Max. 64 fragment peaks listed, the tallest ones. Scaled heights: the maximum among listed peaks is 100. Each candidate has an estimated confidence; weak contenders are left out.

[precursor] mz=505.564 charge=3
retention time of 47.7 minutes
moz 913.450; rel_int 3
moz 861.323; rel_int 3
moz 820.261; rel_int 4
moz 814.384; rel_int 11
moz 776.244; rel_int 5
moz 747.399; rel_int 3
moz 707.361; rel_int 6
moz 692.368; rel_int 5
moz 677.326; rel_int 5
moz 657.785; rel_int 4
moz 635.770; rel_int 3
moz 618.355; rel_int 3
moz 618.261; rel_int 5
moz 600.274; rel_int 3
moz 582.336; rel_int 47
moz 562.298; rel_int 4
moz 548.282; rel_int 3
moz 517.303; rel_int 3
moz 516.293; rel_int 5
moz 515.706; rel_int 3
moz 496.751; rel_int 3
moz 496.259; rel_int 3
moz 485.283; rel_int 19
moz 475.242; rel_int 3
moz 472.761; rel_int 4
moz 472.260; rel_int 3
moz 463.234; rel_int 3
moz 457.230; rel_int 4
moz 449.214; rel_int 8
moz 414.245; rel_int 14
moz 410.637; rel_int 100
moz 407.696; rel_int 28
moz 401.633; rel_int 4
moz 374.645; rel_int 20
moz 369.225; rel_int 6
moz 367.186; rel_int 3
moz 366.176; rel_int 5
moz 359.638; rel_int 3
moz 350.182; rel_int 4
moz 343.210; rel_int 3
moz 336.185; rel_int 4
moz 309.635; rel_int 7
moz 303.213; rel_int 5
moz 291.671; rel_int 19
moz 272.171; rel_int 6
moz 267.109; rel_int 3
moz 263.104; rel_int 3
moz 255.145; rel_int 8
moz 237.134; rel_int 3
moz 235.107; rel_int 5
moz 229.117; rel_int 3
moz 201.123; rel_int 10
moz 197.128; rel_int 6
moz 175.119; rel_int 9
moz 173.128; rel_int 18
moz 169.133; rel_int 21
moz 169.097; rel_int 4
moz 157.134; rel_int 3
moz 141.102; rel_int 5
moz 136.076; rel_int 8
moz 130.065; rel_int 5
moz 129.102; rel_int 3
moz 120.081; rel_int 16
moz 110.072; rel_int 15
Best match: SLDTSYDIPAAAPR with a calcium ion in place of two protons (+37.947 Da); the site is not settled
Reliability: very likely
Protein match: Polymer-forming cytoskeletal protein (Pden_4474, A1BAJ4) | Position in protein: 25-38 | Taxon: Paracoccus denitrificans
Annotated peaks: 582.336 y6, 485.283 y5, 291.671 y6²⁺, 173.128 a2, 414.245 y4, 201.123 b2, 175.119 y1, 136.076 imm Y, 255.145 y2-NH3, 272.171 y2, 657.785 y12²⁺, 820.261 b7, 343.210 y3, 600.274 y11²⁺

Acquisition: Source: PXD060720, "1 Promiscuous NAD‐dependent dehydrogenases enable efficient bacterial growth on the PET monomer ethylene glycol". The sample material stems from Paracoccus denitrificans SD1. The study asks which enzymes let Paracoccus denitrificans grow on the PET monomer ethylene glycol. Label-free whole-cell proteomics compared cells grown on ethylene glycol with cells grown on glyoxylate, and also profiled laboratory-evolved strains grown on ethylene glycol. Sample conditions: material: cells. The proteins were cleaved with trypsin. Precursors were fragmented using HCD; instrument: Orbitrap Exploris 480.